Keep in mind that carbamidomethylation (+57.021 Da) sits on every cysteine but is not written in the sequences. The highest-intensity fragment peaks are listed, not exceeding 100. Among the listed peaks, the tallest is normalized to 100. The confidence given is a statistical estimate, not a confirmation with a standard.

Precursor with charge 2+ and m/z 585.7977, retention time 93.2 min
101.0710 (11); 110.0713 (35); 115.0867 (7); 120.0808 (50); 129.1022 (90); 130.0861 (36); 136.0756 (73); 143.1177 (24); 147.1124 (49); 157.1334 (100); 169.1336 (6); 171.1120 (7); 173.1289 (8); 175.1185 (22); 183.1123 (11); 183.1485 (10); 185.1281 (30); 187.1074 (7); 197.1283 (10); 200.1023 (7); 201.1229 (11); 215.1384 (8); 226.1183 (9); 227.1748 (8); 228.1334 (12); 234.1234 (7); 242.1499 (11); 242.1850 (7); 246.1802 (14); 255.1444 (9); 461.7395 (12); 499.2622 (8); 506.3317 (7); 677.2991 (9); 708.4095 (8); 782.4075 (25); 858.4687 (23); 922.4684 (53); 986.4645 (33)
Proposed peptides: {"ALGM(+15.99)EM(+15.99)FIVK": "very strong"}
Molecular formula: C52H87N11O15S2
Theoretical neutral mass: 1169.5825 Da
Precursor error: -1.4 ppm
Explained intensity: 61%
Cleavages seen: 6 of 9
Measured neutral mass: 1169.581 Da
Order not fixed by the main ion series: A1-L2, E5-M6, F7-I8
Peaks accounted for: 120.0808 is imm(F); 129.1022 is y1-H2O; 130.0861 is y1-NH3; 143.1177 is LG-CO internal; 147.1124 is y1; 157.1334 is a2; 171.1120 is LG internal; 185.1281 is b2; 242.1499 is b3; 246.1802 is y2; 506.3317 is y4; 782.4075 is y6; 922.4684 is y8-CH4SO; 986.4645 is y8

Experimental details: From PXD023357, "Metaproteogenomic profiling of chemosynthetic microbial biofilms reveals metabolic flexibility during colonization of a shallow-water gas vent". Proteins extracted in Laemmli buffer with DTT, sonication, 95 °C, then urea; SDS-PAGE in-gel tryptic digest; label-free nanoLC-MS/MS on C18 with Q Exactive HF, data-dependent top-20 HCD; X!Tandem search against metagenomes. Experimental condition: organism: microbial mat metagenome (Epsilon- and Gammaproteobacteria); material: filamentous microbial biofilm; setting: shallow-water marine gas vent, about 3 m depth; extract: total protein, Laemmli buffer and urea, in-gel trypsin digest; method: label-free nanoLC-MS/MS, C18, Q Exactive HF, data-dependent acquisition. Protein cleavage by trypsin.